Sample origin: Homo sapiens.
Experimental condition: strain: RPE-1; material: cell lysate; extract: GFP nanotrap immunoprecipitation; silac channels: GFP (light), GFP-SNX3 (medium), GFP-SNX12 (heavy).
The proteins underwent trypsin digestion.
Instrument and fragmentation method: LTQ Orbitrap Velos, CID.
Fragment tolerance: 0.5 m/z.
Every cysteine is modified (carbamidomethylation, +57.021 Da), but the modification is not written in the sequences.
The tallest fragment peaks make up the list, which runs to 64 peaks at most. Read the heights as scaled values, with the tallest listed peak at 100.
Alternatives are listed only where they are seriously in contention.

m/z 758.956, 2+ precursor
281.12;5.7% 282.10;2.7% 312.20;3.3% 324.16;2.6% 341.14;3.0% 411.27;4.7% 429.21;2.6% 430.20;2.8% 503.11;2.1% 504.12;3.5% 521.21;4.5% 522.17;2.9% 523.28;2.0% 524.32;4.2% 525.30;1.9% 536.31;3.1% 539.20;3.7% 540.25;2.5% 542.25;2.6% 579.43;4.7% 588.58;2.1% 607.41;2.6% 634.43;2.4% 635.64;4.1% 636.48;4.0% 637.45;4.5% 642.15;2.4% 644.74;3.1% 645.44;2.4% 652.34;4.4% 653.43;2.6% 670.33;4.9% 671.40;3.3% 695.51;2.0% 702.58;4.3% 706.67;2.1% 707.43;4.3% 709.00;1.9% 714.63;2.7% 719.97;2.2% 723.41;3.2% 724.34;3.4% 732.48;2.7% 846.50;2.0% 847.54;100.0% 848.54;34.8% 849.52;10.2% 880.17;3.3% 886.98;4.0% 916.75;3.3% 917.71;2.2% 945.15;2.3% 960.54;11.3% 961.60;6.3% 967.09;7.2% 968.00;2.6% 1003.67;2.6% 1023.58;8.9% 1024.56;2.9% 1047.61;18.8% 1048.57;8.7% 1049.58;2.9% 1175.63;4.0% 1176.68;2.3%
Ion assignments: y4 = 536.31 | y5 +T = 637.45 | y7 +PL = 847.54 | y8 +L = 960.54 | y9 +S = 1047.61 | y9²⁺ = 524.32 | y10 +Q = 1175.63 | b6 = 670.33 | y6-H2O = 732.48 | b3-H2O = 324.16 | b5-H2O = 539.20 | b6-H2O = 652.34 | y7+i = 848.54 | y8+i = 961.60 | y9+i = 1048.57 | y10+i = 1176.68
Possible sequences:
1. EVLQSLPLTEIIR(+6.02) - 99%
Modified residues: a heavy SILAC label on R13 | Explained intensity: 57% | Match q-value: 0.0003 | Protein match: Signal transducer and activator of transcription 2 (STAT2, P52630) | Location: 634-646 | Stretches of unproven order: E1-L3, P7-L8, E10-R13